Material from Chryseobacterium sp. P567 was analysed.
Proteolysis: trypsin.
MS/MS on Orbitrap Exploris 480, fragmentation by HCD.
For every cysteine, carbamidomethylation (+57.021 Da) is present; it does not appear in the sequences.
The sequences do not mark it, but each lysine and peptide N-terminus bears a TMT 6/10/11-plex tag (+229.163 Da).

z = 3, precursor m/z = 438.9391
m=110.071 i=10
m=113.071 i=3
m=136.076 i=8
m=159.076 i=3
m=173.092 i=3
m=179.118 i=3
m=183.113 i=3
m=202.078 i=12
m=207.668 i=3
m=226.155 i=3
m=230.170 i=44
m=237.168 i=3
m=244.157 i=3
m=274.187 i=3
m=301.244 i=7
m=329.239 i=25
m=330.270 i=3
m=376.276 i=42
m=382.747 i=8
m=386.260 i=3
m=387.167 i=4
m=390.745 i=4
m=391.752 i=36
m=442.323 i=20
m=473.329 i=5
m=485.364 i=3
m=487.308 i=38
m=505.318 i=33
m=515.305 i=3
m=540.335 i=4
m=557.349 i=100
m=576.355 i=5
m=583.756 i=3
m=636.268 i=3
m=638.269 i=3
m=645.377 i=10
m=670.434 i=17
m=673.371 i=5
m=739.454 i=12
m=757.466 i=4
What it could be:
1) VIDLS(-18.01)AEK (confidence 75%)
2) VIDLSAE(-18.01)K (confidence 15%)
Neutral mass: 1313.795 Da
Identified fragments (top candidate): internal LS(-18.01) (183.113) | whole tag (230.170) | y2-H2O(2+) (244.157) | a1 (301.244) | b1 (329.239) | y1 (376.276) | b2 (442.323) | y2-H2O (487.308) | y2 (505.318) | b3 (557.349) | y3 (576.355) | y4 (645.377) | b4 (670.434) | b5 (739.454)